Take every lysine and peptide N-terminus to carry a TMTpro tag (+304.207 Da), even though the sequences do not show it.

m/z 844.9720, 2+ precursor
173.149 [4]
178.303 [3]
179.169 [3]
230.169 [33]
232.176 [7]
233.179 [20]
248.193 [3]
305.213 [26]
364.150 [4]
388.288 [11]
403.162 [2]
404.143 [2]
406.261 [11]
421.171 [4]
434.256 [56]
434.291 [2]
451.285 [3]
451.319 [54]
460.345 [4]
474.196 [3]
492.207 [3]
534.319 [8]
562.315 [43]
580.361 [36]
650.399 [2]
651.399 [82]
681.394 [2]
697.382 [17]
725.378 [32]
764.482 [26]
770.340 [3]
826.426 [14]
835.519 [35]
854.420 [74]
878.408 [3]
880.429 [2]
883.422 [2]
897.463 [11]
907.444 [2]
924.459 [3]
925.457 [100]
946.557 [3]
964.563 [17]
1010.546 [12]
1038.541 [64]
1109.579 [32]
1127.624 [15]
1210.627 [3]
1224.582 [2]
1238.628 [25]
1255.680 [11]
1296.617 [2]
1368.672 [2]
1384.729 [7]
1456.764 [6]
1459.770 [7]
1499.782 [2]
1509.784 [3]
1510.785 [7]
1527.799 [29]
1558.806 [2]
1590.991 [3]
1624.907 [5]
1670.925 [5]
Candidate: EQYEAIAEK, probability 65%; alternatively EQYEALAEK, probability 35%
Leucine and isoleucine cannot be told apart here.
Precursor neutral mass: 1687.929 Da
Peak labels for the leading candidate: 451.319 = y(1), 580.361 = y(2), 651.399 = y(3), 764.482 = y(4), 835.519 = y(5), 964.563 = y(6), 1127.624 = y(7), 1255.680 = y(8), 434.256 = b(1), 562.315 = b(2), 725.378 = b(3), 854.420 = b(4), 925.457 = b(5), 1038.541 = b(6), 1109.579 = b(7), 1238.628 = b(8), 434.291 = y(1)-NH3, 946.557 = y(6)-H2O, 907.444 = b(5)-H2O, 406.261 = a(1), 534.319 = a(2), 697.382 = a(3), 826.426 = a(4), 897.463 = a(5), 1010.546 = a(6), 1210.627 = a(8), 364.150 = YEA internal, 403.162 = QYE-H2O internal, 421.171 = QYE internal, 492.207 = QYEA internal, 305.213 = cleaved tag

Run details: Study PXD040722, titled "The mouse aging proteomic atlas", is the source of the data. Organism(s): Mus musculus. Recorded for this sample: strain: C57BL/6J; genotype: wild type; mixed in run: ages 6, 15, 24 and 30 months. The proteins were cleaved with trypsin. The experiment used Orbitrap Fusion Lumos as its mass spectrometer.